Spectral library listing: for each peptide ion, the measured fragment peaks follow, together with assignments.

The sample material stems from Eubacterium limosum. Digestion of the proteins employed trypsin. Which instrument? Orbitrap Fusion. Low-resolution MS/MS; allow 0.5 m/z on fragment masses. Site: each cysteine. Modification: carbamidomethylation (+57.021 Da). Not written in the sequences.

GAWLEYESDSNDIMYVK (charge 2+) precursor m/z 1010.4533
- mz 409.31 intensity 255 "y3"
- mz 422.44 intensity 177
- mz 540.30 intensity 450 "y4"
- mz 653.16 intensity 182
- mz 772.52 intensity 199
- mz 787.25 intensity 263
- mz 817.45 intensity 202
- mz 822.83 intensity 1000
- mz 823.50 intensity 400
- mz 831.63 intensity 370
- mz 833.39 intensity 377
- mz 849.47 intensity 363 "b7"
- mz 852.14 intensity 178
- mz 862.40 intensity 196
- mz 866.37 intensity 188
- mz 883.42 intensity 266
- mz 888.10 intensity 188
- mz 910.54 intensity 232
- mz 919.60 intensity 182
- mz 936.51 intensity 178 "b8"
- mz 937.70 intensity 294
- mz 947.04 intensity 607
- mz 949.32 intensity 334
- mz 957.98 intensity 301
- mz 969.50 intensity 469 "y8"
- mz 970.45 intensity 281 "y8 isotope"
- mz 972.50 intensity 214
- mz 975.56 intensity 226
- mz 976.42 intensity 369
- mz 979.46 intensity 447
- mz 989.26 intensity 202
- mz 990.18 intensity 339
- mz 992.52 intensity 232
- mz 993.55 intensity 662
- mz 997.28 intensity 198
- mz 1001.48 intensity 197 "parent-H2O++"
- mz 1002.11 intensity 285
- mz 1016.44 intensity 209
- mz 1031.74 intensity 303
- mz 1036.88 intensity 219
- mz 1066.46 intensity 242 "y9-H2O"
- mz 1084.30 intensity 197
- mz 1085.53 intensity 235
- mz 1138.42 intensity 229 "b10"
- mz 1171.50 intensity 458 "y10"
- mz 1172.41 intensity 333 "y10 isotope"
- mz 1181.42 intensity 181
- mz 1226.02 intensity 243
- mz 1234.66 intensity 258
- mz 1246.46 intensity 180
- mz 1301.59 intensity 465
- mz 1361.39 intensity 341
- mz 1362.06 intensity 281
- mz 1389.21 intensity 234
- mz 1408.58 intensity 256
- mz 1433.49 intensity 187
- mz 1463.63 intensity 397 "y12"
- mz 1464.74 intensity 264 "y12 isotope"
- mz 1480.72 intensity 508 "b13"
- mz 1481.87 intensity 260 "b13 isotope"
- mz 1609.88 intensity 226
- mz 1611.67 intensity 218 "b14"
- mz 1775.33 intensity 193
- mz 1873.74 intensity 398 "b16"
Match confidence: 0.99

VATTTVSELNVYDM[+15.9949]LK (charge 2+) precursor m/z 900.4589
- mz 462.21 intensity 197
- mz 519.20 intensity 88
- mz 522.32 intensity 297 "y4"
- mz 537.36 intensity 146
- mz 555.34 intensity 151 "b6-H2O"
- mz 573.48 intensity 169
- mz 640.67 intensity 146
- mz 642.40 intensity 84
- mz 663.60 intensity 187
- mz 664.89 intensity 140
- mz 676.16 intensity 313
- mz 676.95 intensity 130
- mz 682.44 intensity 132
- mz 685.25 intensity 404 "y5"
- mz 686.12 intensity 131 "y5 isotope"
- mz 753.45 intensity 191
- mz 784.39 intensity 165 "y6"
- mz 785.40 intensity 120
- mz 789.56 intensity 179
- mz 806.11 intensity 95
- mz 815.61 intensity 101 "y14++"
- mz 824.67 intensity 114
- mz 830.97 intensity 197
- mz 834.44 intensity 286
- mz 846.83 intensity 87
- mz 847.62 intensity 101
- mz 859.76 intensity 88
- mz 864.92 intensity 360
- mz 865.62 intensity 423
- mz 866.48 intensity 296
- mz 867.18 intensity 121
- mz 868.32 intensity 102
- mz 873.70 intensity 231
- mz 874.90 intensity 86
- mz 879.79 intensity 178
- mz 881.57 intensity 150
- mz 882.52 intensity 406
- mz 883.65 intensity 156
- mz 884.66 intensity 524
- mz 885.78 intensity 91
- mz 891.51 intensity 369 "parent-H2O++"
- mz 892.15 intensity 111
- mz 990.65 intensity 133
- mz 998.46 intensity 103 "b10-H2O"
- mz 1011.46 intensity 416 "y8"
- mz 1012.53 intensity 152 "y8 isotope"
- mz 1097.59 intensity 94 "b11-H2O"
- mz 1115.50 intensity 446 "b11"
- mz 1116.63 intensity 126 "b11 isotope"
- mz 1136.33 intensity 96
- mz 1140.62 intensity 263 "y9"
- mz 1141.67 intensity 199 "y9 isotope"
- mz 1227.54 intensity 1000 "y10"
- mz 1228.41 intensity 543 "y10 isotope"
- mz 1260.47 intensity 227
- mz 1278.67 intensity 184 "b12"
- mz 1325.72 intensity 269
- mz 1326.68 intensity 541 "y11"
- mz 1327.71 intensity 386 "y11 isotope"
- mz 1328.64 intensity 82
- mz 1375.57 intensity 81 "b13-H2O"
- mz 1427.60 intensity 110 "y12"
- mz 1653.70 intensity 112 "b15"
- mz 1654.64 intensity 155
Match confidence: 0.99

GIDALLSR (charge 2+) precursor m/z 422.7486
- mz 143.14 intensity 214 "a2"
- mz 171.09 intensity 283 "b2"
- mz 172.11 intensity 25
- mz 175.04 intensity 79 "y1"
- mz 215.13 intensity 44
- mz 244.15 intensity 19
- mz 262.11 intensity 518 "y2"
- mz 263.10 intensity 50
- mz 286.10 intensity 175 "b3"
- mz 329.18 intensity 29
- mz 337.88 intensity 39
- mz 341.24 intensity 34
- mz 342.20 intensity 19
- mz 357.13 intensity 267 "b4"
- mz 358.19 intensity 36
- mz 369.73 intensity 19
- mz 372.48 intensity 19
- mz 375.14 intensity 717 "y3"
- mz 376.10 intensity 95 "y3 isotope"
- mz 381.52 intensity 20
- mz 386.77 intensity 41
- mz 387.53 intensity 109
- mz 388.75 intensity 37
- mz 396.18 intensity 26
- mz 397.21 intensity 41
- mz 404.14 intensity 19
- mz 404.96 intensity 102
- mz 410.92 intensity 29
- mz 413.63 intensity 407 "parent-H2O++"
- mz 414.26 intensity 132
- mz 416.89 intensity 73
- mz 442.20 intensity 87 "a5"
- mz 452.22 intensity 31 "b5-H2O"
- mz 470.20 intensity 593 "b5"
- mz 471.30 intensity 127
- mz 486.85 intensity 22
- mz 488.30 intensity 336 "y4"
- mz 489.29 intensity 81 "y4 isotope"
- mz 502.32 intensity 64
- mz 503.29 intensity 68
- mz 511.04 intensity 82
- mz 511.71 intensity 100
- mz 512.64 intensity 30
- mz 519.16 intensity 35
- mz 524.74 intensity 27
- mz 525.88 intensity 22
- mz 555.34 intensity 26 "a6"
- mz 559.31 intensity 225 "y5"
- mz 560.40 intensity 65 "y5 isotope"
- mz 565.40 intensity 23
- mz 567.01 intensity 59
- mz 567.90 intensity 52
- mz 568.63 intensity 31
- mz 569.65 intensity 20
- mz 576.32 intensity 53
- mz 580.20 intensity 21
- mz 583.34 intensity 442 "b6"
- mz 584.33 intensity 91 "b6 isotope"
- mz 649.99 intensity 21
- mz 670.33 intensity 90 "b7"
- mz 671.45 intensity 36 "b7 isotope"
- mz 673.30 intensity 40
- mz 674.34 intensity 1000 "y6"
- mz 675.30 intensity 285 "y6 isotope"
Match confidence: 0.99